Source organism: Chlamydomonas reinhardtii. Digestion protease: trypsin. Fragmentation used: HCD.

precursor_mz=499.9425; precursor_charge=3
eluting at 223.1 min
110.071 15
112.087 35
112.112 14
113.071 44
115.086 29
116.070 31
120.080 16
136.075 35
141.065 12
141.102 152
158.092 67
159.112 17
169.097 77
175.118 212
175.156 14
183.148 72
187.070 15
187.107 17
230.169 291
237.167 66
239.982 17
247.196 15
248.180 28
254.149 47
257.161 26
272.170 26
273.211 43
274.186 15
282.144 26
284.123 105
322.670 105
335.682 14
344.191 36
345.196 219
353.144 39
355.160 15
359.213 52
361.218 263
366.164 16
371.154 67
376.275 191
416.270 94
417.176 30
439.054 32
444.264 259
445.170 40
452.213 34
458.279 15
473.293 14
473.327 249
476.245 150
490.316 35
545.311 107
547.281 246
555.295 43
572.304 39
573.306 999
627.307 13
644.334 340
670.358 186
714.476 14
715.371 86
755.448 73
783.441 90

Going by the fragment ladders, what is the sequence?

For the precursor at m/z 499.9425 in charge state 3+, the neutral mass is 1496.806 Da.

Reading from the C-terminal end, the y series starts at water plus a proton (19.018):
y1 175.118: +156.100 = R
y2 274.186: +99.068 = V
y3 361.218: +87.032 = S
y4 476.245: +115.027 = D
y5 547.281: +71.036 = A
y6 644.334: +97.053 = P
y7 715.371: +71.037 = A
Mass difference, last y ion to MH+: 782.44 = a gap that this step does not resolve

The b series goes from the N-terminus, and its starting value is a proton (1.007):
b1 345.196: +344.189 = D with the terminal +229.16
b2 444.264: +99.068 = V
b3 573.306: +129.042 = E
b4 670.358: +97.052 = P
b5 783.441: +113.083 = L/I

The matching peptide is (tmt)-DVEPLAPADSVR; 1496.804 Da is its calculated mass. The ladders do not distinguish L from I.

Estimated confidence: almost certain
Fragment assignments: 175.12: y(1); 274.19: y(2); 361.22: y(3); 476.25: y(4); 547.28: y(5); 644.33: y(6); 322.67: y(6)^2; 715.37: y(7); 345.20: b(1); 444.26: b(2); 573.31: b(3); 670.36: b(4); 783.44: b(5); 158.09: y(1)-NH3; 257.16: y(2)-NH3; 344.19: y(3)-NH3; 627.31: y(6)-NH3; 555.30: b(3)-H2O; 416.27: a(2); 545.31: a(3); 755.45: a(5); 141.10: int AP-CO; 159.11: int SV-CO; 169.10: int AP; 187.07: int AD; 187.11: int SV; 284.12: int PAD; 355.16: int APAD; 371.15: int PADS; 112.09: imm R-NH3; 230.17: intact tag